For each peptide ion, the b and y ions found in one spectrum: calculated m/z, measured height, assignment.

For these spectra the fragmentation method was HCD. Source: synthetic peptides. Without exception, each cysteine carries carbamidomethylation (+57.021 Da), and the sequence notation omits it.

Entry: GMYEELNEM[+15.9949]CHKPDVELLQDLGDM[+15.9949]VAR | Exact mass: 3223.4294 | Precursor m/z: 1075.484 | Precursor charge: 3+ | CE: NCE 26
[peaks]
moz:175.1190, rel_int:27, annotation:y1
moz:189.0692, rel_int:18, annotation:b2
moz:246.1561, rel_int:11, annotation:y2
moz:352.1326, rel_int:38, annotation:b3
moz:481.1751, rel_int:29, annotation:b4
moz:492.2599, rel_int:34, annotation:y4
moz:610.2177, rel_int:25, annotation:b5
moz:664.3083, rel_int:51, annotation:y6
moz:723.3018, rel_int:27, annotation:b6
moz:769.8073, rel_int:12, annotation:b12^2+
moz:777.3923, rel_int:76, annotation:y7
moz:875.8471, rel_int:23, annotation:b14^2+
moz:892.4193, rel_int:64, annotation:y8
moz:907.9695, rel_int:30, annotation:y16^2+
moz:925.3813, rel_int:12, annotation:b15^2+
moz:989.9026, rel_int:26, annotation:b16^2+
moz:1020.4778, rel_int:100, annotation:y9
moz:1046.4447, rel_int:43, annotation:b17^2+
moz:1102.9867, rel_int:27, annotation:b18^2+
moz:1130.0320, rel_int:15, annotation:y19^2+
moz:1133.5619, rel_int:58, annotation:y10
moz:1167.0160, rel_int:13, annotation:b19^2+
moz:1194.5532, rel_int:13, annotation:y20^2+
moz:1246.6460, rel_int:19, annotation:y11
moz:1251.5747, rel_int:25, annotation:y21^2+
moz:1308.1167, rel_int:14, annotation:y22^2+
moz:1375.6886, rel_int:18, annotation:y12
moz:1474.7570, rel_int:17, annotation:y13
moz:1686.8367, rel_int:25, annotation:y15
END

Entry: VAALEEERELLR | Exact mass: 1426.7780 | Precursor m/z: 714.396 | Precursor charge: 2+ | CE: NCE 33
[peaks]
moz:171.1128, rel_int:50, annotation:b2
moz:175.1190, rel_int:100, annotation:y1
moz:242.1499, rel_int:62, annotation:b3
moz:288.2030, rel_int:9, annotation:y2
moz:355.2340, rel_int:8, annotation:b4
moz:401.2871, rel_int:29, annotation:y3
moz:408.2403, rel_int:33, annotation:y6^2+
moz:472.7616, rel_int:32, annotation:y7^2+
moz:484.2766, rel_int:4, annotation:b5
moz:530.3297, rel_int:14, annotation:y4
moz:537.2829, rel_int:5, annotation:y8^2+
moz:570.7984, rel_int:2, annotation:b10^2+
moz:593.8250, rel_int:11, annotation:y9^2+
moz:613.3192, rel_int:4, annotation:b6
moz:627.3405, rel_int:2, annotation:b11^2+
moz:629.3435, rel_int:24, annotation:y10^2+
moz:664.8621, rel_int:19, annotation:y11^2+
moz:686.4308, rel_int:14, annotation:y5
moz:742.3618, rel_int:4, annotation:b7
moz:815.4734, rel_int:6, annotation:y6
moz:898.4629, rel_int:6, annotation:b8
moz:944.5160, rel_int:4, annotation:y7
moz:1027.5055, rel_int:20, annotation:b9
moz:1073.5586, rel_int:5, annotation:y8
moz:1140.5895, rel_int:16, annotation:b10
moz:1186.6426, rel_int:3, annotation:y9
moz:1253.6736, rel_int:43, annotation:b11
moz:1257.6797, rel_int:4, annotation:y10
END

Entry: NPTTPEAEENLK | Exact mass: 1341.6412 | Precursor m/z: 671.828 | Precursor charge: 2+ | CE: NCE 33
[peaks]
moz:147.1128, rel_int:19, annotation:y1
moz:212.1030, rel_int:25, annotation:b2
moz:260.1969, rel_int:6, annotation:y2
moz:313.1506, rel_int:9, annotation:b3
moz:374.2398, rel_int:6, annotation:y3
moz:414.1983, rel_int:5, annotation:b4
moz:465.2324, rel_int:35, annotation:y8^2+
moz:503.2824, rel_int:7, annotation:y4
moz:511.2511, rel_int:2, annotation:b5
moz:515.7562, rel_int:6, annotation:y9^2+
moz:566.2800, rel_int:5, annotation:y10^2+
moz:614.8064, rel_int:17, annotation:y11^2+
moz:632.3250, rel_int:8, annotation:y5
moz:703.3621, rel_int:16, annotation:y6
moz:711.3308, rel_int:4, annotation:b7
moz:832.4047, rel_int:9, annotation:y7
moz:929.4575, rel_int:100, annotation:y8
moz:1030.5051, rel_int:25, annotation:y9
moz:1131.5529, rel_int:13, annotation:y10
END

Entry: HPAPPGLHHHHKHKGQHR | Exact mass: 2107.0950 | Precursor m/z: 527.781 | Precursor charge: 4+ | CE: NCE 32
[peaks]
moz:175.1190, rel_int:7, annotation:y1
moz:235.1190, rel_int:15, annotation:b2
moz:306.1561, rel_int:2, annotation:b3
moz:313.1801, rel_int:5, annotation:y5^2+
moz:381.7095, rel_int:16, annotation:y6^2+
moz:403.2088, rel_int:1, annotation:b4
moz:404.2166, rel_int:5, annotation:b8^2+
moz:434.5660, rel_int:6, annotation:y10^3+
moz:440.2365, rel_int:1, annotation:y3
moz:445.7570, rel_int:3, annotation:y7^2+
moz:449.5708, rel_int:3, annotation:b12^3+
moz:472.7461, rel_int:3, annotation:b9^2+
moz:480.2523, rel_int:6, annotation:y11^3+
moz:495.2571, rel_int:1, annotation:b13^3+
moz:497.2579, rel_int:11, annotation:y4
moz:514.2864, rel_int:6, annotation:y8^2+
moz:517.9470, rel_int:2, annotation:y12^3+
moz:537.9554, rel_int:4, annotation:b14^3+
moz:541.2756, rel_int:2, annotation:b10^2+
moz:557.2831, rel_int:3, annotation:b6
moz:569.3051, rel_int:11, annotation:y14^3+
moz:582.8159, rel_int:14, annotation:y9^2+
moz:599.6487, rel_int:1, annotation:b16^3+
moz:601.6560, rel_int:100, annotation:y15^3+
moz:609.8050, rel_int:1, annotation:b11^2+
moz:625.3350, rel_int:24, annotation:y16^3+
moz:625.3528, rel_int:24, annotation:y5
moz:645.3350, rel_int:2, annotation:b17^3+
moz:651.3454, rel_int:14, annotation:y10^2+
moz:657.6860, rel_int:27, annotation:y17^3+
moz:670.3671, rel_int:5, annotation:b7
moz:673.8525, rel_int:2, annotation:b12^2+
moz:719.8748, rel_int:4, annotation:y11^2+
moz:762.4118, rel_int:8, annotation:y6
moz:776.4169, rel_int:1, annotation:y12^2+
moz:804.9276, rel_int:2, annotation:y13^2+
moz:807.4260, rel_int:3, annotation:b8
moz:853.4540, rel_int:14, annotation:y14^2+
moz:890.5067, rel_int:1, annotation:y7
moz:898.9695, rel_int:1, annotation:b16^2+
moz:901.9803, rel_int:8, annotation:y15^2+
moz:937.4989, rel_int:2, annotation:y16^2+
moz:1027.5657, rel_int:2, annotation:y8
END

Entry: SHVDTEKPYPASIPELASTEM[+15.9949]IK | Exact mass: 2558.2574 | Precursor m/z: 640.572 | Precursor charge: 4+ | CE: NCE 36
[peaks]
moz:147.1128, rel_int:44, annotation:y1
moz:225.0982, rel_int:100, annotation:b2
moz:324.1666, rel_int:43, annotation:b3
moz:407.2323, rel_int:13, annotation:y3
moz:439.1936, rel_int:20, annotation:b4
moz:529.2511, rel_int:17, annotation:b9^2+
moz:536.2748, rel_int:19, annotation:y4
moz:567.7892, rel_int:19, annotation:y10^2+
moz:613.2960, rel_int:19, annotation:b11^2+
moz:637.3225, rel_int:22, annotation:y5
moz:656.8120, rel_int:44, annotation:b12^2+
moz:669.2839, rel_int:36, annotation:b6
moz:713.3541, rel_int:35, annotation:b13^2+
moz:724.3546, rel_int:73, annotation:y6
moz:795.3917, rel_int:46, annotation:y7
moz:797.3788, rel_int:16, annotation:b7
moz:826.4017, rel_int:8, annotation:b15^2+
moz:908.4758, rel_int:16, annotation:y8
moz:1037.5183, rel_int:9, annotation:y9
moz:1057.4949, rel_int:20, annotation:b9
moz:1425.7009, rel_int:15, annotation:b13
END

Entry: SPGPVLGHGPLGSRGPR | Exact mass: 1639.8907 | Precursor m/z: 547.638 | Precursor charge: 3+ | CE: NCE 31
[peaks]
moz:185.0921, rel_int:14, annotation:b2
moz:242.1135, rel_int:6, annotation:b3
moz:272.1717, rel_int:1, annotation:y2
moz:329.1932, rel_int:2, annotation:y3
moz:339.1663, rel_int:1, annotation:b4
moz:420.2459, rel_int:3, annotation:y8^2+
moz:438.2347, rel_int:2, annotation:b5
moz:448.7567, rel_int:11, annotation:y9^2+
moz:517.2861, rel_int:16, annotation:y10^2+
moz:545.7969, rel_int:63, annotation:y11^2+
moz:551.3188, rel_int:2, annotation:b6
moz:602.3389, rel_int:47, annotation:y12^2+
moz:651.8731, rel_int:16, annotation:y13^2+
moz:656.8597, rel_int:1, annotation:b14^2+
moz:700.3995, rel_int:42, annotation:y14^2+
moz:728.9102, rel_int:100, annotation:y15^2+
moz:777.4366, rel_int:4, annotation:y16^2+
moz:896.5061, rel_int:1, annotation:y9
END

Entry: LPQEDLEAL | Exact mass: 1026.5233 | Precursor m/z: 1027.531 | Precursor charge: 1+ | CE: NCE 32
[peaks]
moz:211.1441, rel_int:15, annotation:b2
moz:339.2027, rel_int:19, annotation:b3
moz:468.2453, rel_int:27, annotation:b4
moz:583.2722, rel_int:100, annotation:b5
moz:696.3563, rel_int:30, annotation:b6
moz:825.3989, rel_int:33, annotation:b7
moz:896.4360, rel_int:26, annotation:b8
moz:914.4465, rel_int:21, annotation:y8
END